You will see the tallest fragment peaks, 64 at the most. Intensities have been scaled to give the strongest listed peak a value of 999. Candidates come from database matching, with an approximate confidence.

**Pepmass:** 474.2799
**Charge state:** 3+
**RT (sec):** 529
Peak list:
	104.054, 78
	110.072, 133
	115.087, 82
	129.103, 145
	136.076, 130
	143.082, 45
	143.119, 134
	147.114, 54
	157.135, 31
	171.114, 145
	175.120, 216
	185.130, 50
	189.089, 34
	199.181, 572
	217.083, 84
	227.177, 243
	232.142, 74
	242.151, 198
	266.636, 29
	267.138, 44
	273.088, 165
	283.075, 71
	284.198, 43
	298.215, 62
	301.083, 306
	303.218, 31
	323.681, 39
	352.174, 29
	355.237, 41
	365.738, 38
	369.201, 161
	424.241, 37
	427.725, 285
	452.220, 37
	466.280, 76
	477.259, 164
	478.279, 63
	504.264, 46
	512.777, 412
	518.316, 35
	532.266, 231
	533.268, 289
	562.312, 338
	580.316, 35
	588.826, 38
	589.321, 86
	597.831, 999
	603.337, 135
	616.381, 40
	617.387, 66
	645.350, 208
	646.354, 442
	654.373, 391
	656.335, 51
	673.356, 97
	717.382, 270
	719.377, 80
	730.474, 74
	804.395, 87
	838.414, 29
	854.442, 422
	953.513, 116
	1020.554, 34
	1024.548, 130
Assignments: y1 +R = 175.120, y2 +K = 303.218, y3 +Y = 466.280, y4 +H = 603.337, y5 +N = 717.382, y6 +H = 854.442, y6 2+ = 427.725, y7 +V = 953.513, y7 2+ = 477.259, y8 +A = 1024.548, y8 2+ = 512.777, y9 2+ +V = 562.312, y10 2+ +A = 597.831, y11 2+ +L = 654.373, b2 +IL = 227.177, b3 +A = 298.215, b9 2+ = 478.279, y8-NH3 2+ = 504.264, y10-NH3 2+ = 589.321, a2 = 199.181, int(AV-CO) = 143.119, int(LA-CO) = 157.135, int(AV) = 171.114, int(LA) = 185.130, int(AVA) = 242.151, int(LAV) = 284.198, int(LAVA) = 355.237, H immonium = 110.072, Y immonium = 136.076
Top hit: ILAVAVHNHYKR
Estimated confidence: near certain
Calculated monoisotopic mass: 1419.8099 Da
Share of listed intensity explained: 64%
Bond coverage: 11 of 11
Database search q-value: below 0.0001
Source protein: ATP-dependent Clp protease ATP-binding subunit ClpX (clpX, A0A4P6I2L7)
Location: 84-95

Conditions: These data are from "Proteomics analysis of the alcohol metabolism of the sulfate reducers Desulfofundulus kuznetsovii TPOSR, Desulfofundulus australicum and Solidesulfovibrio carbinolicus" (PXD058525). Enzyme used for proteolysis: trypsin. Instrument and fragmentation method: Orbitrap Exploris 480, HCD.